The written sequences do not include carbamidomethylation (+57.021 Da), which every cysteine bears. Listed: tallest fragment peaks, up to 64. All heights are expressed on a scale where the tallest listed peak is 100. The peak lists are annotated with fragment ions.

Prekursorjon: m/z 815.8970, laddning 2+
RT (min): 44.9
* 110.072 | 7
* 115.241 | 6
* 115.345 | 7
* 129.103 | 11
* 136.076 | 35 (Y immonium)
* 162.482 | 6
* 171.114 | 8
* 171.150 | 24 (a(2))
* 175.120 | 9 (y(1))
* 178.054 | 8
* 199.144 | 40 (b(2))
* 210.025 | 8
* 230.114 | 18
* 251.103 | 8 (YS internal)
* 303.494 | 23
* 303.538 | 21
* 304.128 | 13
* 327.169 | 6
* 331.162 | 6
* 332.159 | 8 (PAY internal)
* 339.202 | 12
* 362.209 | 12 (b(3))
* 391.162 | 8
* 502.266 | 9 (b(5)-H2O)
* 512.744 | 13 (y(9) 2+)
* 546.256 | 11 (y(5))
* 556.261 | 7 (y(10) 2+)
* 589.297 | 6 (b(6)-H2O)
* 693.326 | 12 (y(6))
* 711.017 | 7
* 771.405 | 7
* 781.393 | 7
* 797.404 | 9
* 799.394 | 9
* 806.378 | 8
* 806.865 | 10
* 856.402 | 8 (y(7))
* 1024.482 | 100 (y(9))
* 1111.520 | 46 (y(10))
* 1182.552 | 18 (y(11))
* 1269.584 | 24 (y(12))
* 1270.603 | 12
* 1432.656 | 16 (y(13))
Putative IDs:
  VVYSASPAYFGENAR (99%)
Chemical formula: C74H107N19O23 | Calculated monoisotopic mass: 1629.7787 Da | Mass error: +0.4 ppm | Cleavages seen: 9 of 14 | From protein: Bifunctional homocysteine S-methyltransferase/methylenetetrahydrofolate reductase (KB449_15690, A0ABT6TKT3)

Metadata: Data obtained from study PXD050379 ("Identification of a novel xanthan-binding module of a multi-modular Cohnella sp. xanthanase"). The biological source of the sample is Cohnella sp. The sample: strain: 56 VKM B-36720; genome: JAZDQE000000000; material: culture supernatant (secretome); extract: in-gel tryptic digest. The digesting enzyme was trypsin. These are HCD spectra acquired on Q Exactive HF.